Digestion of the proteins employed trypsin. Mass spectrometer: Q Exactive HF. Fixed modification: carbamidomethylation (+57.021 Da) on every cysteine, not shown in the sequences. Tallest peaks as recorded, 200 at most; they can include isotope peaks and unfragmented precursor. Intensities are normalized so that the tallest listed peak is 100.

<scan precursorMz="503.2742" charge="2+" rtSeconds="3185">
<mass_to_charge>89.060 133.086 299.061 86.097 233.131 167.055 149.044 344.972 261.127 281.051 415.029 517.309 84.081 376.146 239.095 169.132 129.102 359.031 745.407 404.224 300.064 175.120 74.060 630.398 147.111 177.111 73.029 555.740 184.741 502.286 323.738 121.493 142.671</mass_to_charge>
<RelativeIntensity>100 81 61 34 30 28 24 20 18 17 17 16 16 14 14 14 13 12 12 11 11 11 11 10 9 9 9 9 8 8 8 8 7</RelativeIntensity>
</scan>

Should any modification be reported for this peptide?
The answer is yes: oxidation on M1.

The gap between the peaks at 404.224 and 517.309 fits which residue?
The interval measures 113.085 and matches leucine or isoleucine (L/I), residue mass 113.084.

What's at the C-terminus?
Arginine (R)

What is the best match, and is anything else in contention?
1. M(ox)LDLIQTR - 0.99

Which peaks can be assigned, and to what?
74.060 (imm. T), 86.097 (imm. L/I), 175.120 (y1), 233.131 (a2), 261.127 (b2), 376.146 (b3), 404.224 (y3), 517.309 (y4), 630.398 (y5), 745.407 (y6)